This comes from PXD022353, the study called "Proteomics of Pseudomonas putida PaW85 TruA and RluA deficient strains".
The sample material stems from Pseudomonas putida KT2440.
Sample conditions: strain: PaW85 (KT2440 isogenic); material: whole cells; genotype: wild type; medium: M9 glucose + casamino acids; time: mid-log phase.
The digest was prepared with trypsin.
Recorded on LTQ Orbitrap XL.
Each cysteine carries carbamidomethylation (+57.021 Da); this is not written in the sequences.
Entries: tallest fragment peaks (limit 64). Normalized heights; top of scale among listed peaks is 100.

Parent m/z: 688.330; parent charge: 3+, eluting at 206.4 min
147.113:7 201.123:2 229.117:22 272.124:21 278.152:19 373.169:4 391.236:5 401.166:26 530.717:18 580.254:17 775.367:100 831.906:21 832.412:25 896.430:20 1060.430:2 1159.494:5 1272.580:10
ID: GDVEIPWDRMDMQVLMK [0.90]
PTMs: none
Formula: C89H143N23O27S3
Calculated mass: 2061.9686 Da
Explained intensity: 84%
Backbone bonds with an ion: 6 of 16
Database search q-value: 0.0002
Taxon: Pseudomonas putida
Neutral mass: 2061.968 Da
Residues whose order the peaks leave open: G1-V3, P6-V14
Ions assigned: y1 at 147.113, y2 at 278.152, y3 at 391.236, y12++ at 775.367, y13++ at 831.906, y14++ at 896.430, b3 at 272.124, b4 at 401.166, a4 at 373.169, internal-VE-CO at 201.123, internal-VE at 229.117, y13++ isotope at 832.412